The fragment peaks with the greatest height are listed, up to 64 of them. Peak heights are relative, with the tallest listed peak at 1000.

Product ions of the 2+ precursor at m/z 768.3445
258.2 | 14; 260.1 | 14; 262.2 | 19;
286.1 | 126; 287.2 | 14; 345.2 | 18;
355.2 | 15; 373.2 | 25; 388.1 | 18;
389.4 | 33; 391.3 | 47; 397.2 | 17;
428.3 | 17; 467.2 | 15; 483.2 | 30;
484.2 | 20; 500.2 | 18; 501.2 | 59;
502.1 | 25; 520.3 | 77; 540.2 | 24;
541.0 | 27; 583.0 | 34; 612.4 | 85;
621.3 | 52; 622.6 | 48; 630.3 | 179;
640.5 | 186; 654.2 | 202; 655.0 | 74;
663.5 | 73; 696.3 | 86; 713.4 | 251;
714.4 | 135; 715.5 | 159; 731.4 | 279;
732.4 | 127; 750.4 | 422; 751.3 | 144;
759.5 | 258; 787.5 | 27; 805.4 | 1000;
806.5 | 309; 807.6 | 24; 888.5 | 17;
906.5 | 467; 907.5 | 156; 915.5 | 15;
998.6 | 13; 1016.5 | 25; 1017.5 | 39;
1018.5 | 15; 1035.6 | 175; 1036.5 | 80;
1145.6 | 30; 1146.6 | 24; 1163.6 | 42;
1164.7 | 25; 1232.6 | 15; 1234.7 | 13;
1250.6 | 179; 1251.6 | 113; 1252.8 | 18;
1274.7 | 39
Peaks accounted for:
- 805.4: y7
- 906.5: y8
- 806.5: y7 isotope
- 731.4: b6
- 759.5: precursor-H2O++
- 713.4: b6-H2O
- 630.3: b5
- 1250.6: y11
- 1035.6: y9
- 907.5: y8 isotope
- 732.4: b6 isotope
- 286.1: b2
- 1251.6: y11 isotope
- 612.4: b5-H2O
- 1036.5: y9 isotope
- 520.3: y4
- 501.2: b4
- 621.3: y5
- 391.3: y3
- 1163.6: y10
- 1274.7: b11
- 1017.5: y9-H2O
- 483.2: b4-H2O
- 787.5: y7-H2O
- 502.1: b4 isotope
- 1164.7: y10 isotope
- 1016.5: b9
- 262.2: y2
- 345.2: a3
- 888.5: y8-H2O
- 355.2: b3-H2O
- 1232.6: y11-H2O
Putative IDs: {"LD(+57.02)SQETPSTEESR": 0.40, "(+57.02)-LDSQETPSTEESR": 0.35}
Localization is not certain.

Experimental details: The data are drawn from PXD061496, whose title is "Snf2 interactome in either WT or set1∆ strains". The biological material was derived from Saccharomyces cerevisiae. Conditions of this sample: material: Snf2-GFP affinity purification; extract: GFP nanobody pull-down, in-gel trypsin digest. Enzyme used for proteolysis: trypsin. Spectra were acquired on Orbitrap Fusion. Low-resolution MS/MS; allow 0.5 m/z on fragment masses.